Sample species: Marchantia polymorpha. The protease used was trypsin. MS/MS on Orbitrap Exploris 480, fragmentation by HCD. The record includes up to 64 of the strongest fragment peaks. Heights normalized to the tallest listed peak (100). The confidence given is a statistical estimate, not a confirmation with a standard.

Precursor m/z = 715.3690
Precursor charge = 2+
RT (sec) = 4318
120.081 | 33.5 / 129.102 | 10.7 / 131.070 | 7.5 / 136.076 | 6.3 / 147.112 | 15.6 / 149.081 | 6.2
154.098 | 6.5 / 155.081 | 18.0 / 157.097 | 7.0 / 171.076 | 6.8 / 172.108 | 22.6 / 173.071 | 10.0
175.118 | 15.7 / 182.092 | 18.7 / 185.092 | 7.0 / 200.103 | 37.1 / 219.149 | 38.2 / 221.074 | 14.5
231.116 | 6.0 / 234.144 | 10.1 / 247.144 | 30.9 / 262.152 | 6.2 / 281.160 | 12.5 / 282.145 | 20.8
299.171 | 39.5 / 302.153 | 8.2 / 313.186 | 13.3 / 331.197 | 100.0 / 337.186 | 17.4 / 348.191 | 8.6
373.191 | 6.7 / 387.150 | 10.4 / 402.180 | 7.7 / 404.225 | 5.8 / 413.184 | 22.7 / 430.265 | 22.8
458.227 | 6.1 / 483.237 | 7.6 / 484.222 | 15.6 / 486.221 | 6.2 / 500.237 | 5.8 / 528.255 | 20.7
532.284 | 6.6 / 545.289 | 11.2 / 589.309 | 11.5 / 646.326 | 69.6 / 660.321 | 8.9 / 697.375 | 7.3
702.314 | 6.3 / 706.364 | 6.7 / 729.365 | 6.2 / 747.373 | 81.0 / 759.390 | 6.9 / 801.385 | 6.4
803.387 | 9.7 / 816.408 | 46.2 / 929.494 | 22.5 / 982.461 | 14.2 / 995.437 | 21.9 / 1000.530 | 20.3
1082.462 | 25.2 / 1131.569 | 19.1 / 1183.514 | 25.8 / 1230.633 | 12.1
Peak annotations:
- y1 +K, 147.112
- y2 +S, 234.144
- y3 +P, 331.197
- y4 +V, 430.265
- y5 +D, 545.289
- y6 +D, 660.321
- y7 +V, 759.390
- y8 +G, 816.408
- y9 +I, 929.494
- y10 +A, 1000.530
- y11 +M, 1131.569
- y12 +V, 1230.633
- b2 +QA, 200.103
- b3 +V, 299.171
- y1-18, 129.102
- y3-18, 313.186
- b2-18, 182.092
- b3-18, 281.160
- b3-17, 282.145
- b4-17, 413.184
- b5-18, 483.237
- b5-17, 484.222
- b10-18, 982.461
- a2, 172.108
- p-18(2+), 706.364
- internal GV, 157.097
- internal PS, 185.092
- internal VM, 231.116
- internal AVM, 302.153
- internal AVMA, 373.191
- internal GVDD, 387.150
Likeliest peptide: QAVMAIGVDDVPSK
Probability: 99%
Mods: none; Mass error: -3.4 ppm; Intensity explained: 51%; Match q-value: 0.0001; Protein: D-3-phosphoglycerate dehydrogenase (AXG93_1333s1150, A0A176WQX5); Residues: 597-610; Organism: Marchantia polymorpha; Neutral mass: 1428.723 Da; Order not fixed by the main ion series: Q1-A2